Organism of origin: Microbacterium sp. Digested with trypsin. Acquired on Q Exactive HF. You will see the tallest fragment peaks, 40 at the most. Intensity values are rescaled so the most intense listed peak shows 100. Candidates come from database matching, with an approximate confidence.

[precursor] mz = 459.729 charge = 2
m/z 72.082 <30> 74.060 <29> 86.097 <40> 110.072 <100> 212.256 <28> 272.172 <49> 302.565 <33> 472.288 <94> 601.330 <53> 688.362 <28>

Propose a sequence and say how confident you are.
[Acetyl]-TSSESLPR
Estimated confidence: very high, 99%

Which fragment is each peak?
74.060  imm T
86.097  imm L/I
272.172  y2+
472.288  y4+
601.330  y5+
688.362  y6+

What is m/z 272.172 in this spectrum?
The ion y2+ accounts for m/z 272.172: the last 2 residues (PR), charge 1+.

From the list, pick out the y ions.
y2, y4, y5 and y6.

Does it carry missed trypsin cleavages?
Missed sites: 0.